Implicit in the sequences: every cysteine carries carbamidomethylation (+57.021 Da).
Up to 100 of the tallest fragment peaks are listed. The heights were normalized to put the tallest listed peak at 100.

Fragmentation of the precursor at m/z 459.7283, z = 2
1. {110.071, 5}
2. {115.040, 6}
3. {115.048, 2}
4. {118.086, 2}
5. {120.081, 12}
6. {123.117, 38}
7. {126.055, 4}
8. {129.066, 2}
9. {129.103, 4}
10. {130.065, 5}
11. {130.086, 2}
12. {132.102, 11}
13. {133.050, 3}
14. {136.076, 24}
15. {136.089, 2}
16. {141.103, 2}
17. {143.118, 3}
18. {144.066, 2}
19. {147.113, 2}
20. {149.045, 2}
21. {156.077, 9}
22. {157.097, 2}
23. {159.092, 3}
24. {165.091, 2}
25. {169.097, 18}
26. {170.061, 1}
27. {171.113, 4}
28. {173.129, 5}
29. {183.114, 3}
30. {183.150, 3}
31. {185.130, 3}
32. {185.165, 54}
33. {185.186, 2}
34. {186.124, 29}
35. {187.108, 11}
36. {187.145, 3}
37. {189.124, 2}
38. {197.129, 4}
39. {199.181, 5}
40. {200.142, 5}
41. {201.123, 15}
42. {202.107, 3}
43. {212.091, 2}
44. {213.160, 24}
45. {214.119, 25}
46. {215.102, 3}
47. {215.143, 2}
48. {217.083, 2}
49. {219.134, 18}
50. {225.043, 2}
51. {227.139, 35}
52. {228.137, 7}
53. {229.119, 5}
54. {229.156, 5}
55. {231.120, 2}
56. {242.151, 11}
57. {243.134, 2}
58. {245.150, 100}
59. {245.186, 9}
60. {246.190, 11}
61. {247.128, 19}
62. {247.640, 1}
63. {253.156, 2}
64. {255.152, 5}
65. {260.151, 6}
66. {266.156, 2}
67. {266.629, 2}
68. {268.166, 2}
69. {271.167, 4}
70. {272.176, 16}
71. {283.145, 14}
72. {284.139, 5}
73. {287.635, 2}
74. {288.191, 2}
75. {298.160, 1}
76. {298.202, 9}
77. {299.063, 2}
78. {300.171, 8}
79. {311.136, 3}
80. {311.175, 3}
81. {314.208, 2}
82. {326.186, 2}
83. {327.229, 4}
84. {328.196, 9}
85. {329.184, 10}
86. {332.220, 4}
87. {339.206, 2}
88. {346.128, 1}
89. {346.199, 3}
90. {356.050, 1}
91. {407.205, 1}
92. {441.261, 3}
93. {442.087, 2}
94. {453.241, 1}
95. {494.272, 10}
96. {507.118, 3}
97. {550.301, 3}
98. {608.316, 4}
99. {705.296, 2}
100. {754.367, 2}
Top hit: unknown
Neutral mass: 917.442 Da

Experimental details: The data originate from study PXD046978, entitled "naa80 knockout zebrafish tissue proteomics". Sample: Danio rerio. Proteolysis was carried out with trypsin. Acquisition details: instrument Orbitrap Exploris 480, fragmentation HCD.